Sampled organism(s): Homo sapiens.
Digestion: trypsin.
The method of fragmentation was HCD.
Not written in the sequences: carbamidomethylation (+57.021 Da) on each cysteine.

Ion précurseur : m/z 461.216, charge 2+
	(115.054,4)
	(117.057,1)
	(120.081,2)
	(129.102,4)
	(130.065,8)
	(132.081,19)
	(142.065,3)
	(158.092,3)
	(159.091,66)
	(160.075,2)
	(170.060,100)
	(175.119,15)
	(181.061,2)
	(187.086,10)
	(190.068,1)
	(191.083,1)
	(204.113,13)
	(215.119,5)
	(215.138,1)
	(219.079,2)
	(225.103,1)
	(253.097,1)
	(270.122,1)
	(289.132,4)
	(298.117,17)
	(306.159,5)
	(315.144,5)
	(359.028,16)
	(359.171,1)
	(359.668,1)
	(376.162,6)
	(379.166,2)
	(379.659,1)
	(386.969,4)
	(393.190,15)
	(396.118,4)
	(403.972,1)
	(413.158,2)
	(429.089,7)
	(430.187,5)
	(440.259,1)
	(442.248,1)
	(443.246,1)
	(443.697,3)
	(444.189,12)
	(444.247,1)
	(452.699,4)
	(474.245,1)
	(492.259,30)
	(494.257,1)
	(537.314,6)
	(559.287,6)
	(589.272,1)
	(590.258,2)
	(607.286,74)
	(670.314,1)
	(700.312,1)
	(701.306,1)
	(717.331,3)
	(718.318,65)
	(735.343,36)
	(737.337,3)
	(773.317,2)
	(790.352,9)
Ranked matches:
- WQDVSMR - 99%
PTMs: none | Explained intensity: 57% | Bonds covered: 6 of 6 | Observed mass: 920.417 Da
What each peak is: y1 175.119 | y2 306.159 | y3 393.190 | y4 492.259 | y5 607.286 | y6 735.343 | b2 315.144 | y1-NH3 158.092 | y2-NH3 289.132 | y3-NH3 376.162 | y4-H2O 474.245 | y5-H2O 589.272 | y5-NH3 590.258 | y6-H2O 717.331 | y6-NH3 718.318 | y6-H2O++ 359.171 | b2-NH3 298.117 | prec-NH3++ 452.699 | internal SM-CO 191.083 | internal SM 219.079 | immonium W 159.091